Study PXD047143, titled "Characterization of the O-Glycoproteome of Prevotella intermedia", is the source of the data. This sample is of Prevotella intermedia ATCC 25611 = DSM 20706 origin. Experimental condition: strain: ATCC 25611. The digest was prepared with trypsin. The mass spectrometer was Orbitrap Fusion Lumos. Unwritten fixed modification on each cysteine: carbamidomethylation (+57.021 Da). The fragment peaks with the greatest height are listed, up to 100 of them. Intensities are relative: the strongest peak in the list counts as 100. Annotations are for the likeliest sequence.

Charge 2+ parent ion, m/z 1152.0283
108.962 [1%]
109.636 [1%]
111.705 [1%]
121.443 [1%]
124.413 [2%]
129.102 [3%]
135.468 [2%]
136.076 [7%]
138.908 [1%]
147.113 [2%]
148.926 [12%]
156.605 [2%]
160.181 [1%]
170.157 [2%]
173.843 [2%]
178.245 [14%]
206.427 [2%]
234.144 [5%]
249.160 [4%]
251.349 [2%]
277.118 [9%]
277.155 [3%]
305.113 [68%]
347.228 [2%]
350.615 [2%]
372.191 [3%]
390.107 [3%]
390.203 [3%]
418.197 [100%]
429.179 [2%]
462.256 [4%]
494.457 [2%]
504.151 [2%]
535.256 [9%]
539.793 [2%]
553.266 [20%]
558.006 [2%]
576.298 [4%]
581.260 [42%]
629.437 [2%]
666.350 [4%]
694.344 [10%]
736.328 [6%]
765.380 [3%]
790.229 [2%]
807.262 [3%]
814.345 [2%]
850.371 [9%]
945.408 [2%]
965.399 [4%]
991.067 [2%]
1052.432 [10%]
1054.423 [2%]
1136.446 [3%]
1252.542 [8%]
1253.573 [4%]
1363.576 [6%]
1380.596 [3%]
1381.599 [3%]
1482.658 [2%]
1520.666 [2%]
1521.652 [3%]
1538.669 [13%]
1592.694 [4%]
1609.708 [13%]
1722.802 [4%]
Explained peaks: y1 +K 147.113; y2 +S 234.144; y3 +L 347.228; y4 +D 462.256; y5 +N 576.298; y6 +C 736.328; y7 +N 850.371; y8 +D 965.399; y9 +S 1052.432; y11 +VT 1252.542; y12 +Q 1380.596; y14 +GT 1538.669; y15 +A 1609.708; y16 +I 1722.802; b2 +(+26)-YD 305.113; b3 +L 418.197; b4 +Y 581.260; b5 +I 694.344; b6 +A 765.380; y1-H2O 129.102; y10-NH3 1136.446; y12-NH3 1363.576; y14-H2O 1520.666; y14-NH3 1521.652; y15-NH3 1592.694; a2 277.118; a3 390.203; a4 553.266; a5 666.350; internal LY-CO 249.160; internal LY 277.155; internal DNC 390.107; internal DNCN 504.151; imm(Y) 136.076; y12 isotope 1381.599
Peptide call: (+26)-YDLYIAGTQVTSDNCNDLSK (prob. 0.90)
Calculated monoisotopic mass: 2302.0423 Da
Precursor error: -0.1 ppm
Explained intensity: 81%
Bonds covered: 16 of 19
Stretches of unproven order: Y1-D2, G7-T8, V10-T11